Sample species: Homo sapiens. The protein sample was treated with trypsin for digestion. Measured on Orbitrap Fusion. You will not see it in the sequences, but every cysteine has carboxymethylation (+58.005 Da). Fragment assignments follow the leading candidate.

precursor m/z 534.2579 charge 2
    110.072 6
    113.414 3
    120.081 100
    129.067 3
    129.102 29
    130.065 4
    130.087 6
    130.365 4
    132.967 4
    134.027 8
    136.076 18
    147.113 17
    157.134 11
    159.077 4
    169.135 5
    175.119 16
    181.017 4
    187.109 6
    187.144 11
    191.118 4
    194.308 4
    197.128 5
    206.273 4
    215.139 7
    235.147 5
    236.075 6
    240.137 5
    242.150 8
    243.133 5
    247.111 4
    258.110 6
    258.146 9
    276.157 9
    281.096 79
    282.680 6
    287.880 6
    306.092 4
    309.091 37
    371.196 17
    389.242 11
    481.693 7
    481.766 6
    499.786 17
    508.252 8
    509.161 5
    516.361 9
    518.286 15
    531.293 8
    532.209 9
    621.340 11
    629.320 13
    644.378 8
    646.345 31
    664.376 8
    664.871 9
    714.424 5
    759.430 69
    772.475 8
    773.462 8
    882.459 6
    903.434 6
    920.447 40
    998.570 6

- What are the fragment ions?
  imm. F at 120.081 | a2 at 281.096 | y6 at 759.430 | y7 at 920.447 | b2 at 309.091 | y5 at 646.345 | y1-H2O at 129.102 | y1 at 147.113 | internal IQE at 371.196 | y4 at 518.286 | y5-NH3 at 629.320 | y3 at 389.242 | y2-H2O at 258.146 | y2 at 276.157 | internal CIQE at 532.209 | internal IQ at 242.150 | internal EI-CO at 215.139 | y1-NH3 at 130.087 | internal QE at 258.110 | internal EI at 243.133

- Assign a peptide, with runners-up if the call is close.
  FCIQEIEK
Estimated confidence: confident

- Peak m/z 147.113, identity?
  It is y1 at m/z 147.113: the last residue (K), charge 1+.

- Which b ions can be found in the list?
  b2.

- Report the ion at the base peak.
  The ion at m/z 120.081 is imm. F, corresponding to the immonium ion of phenylalanine.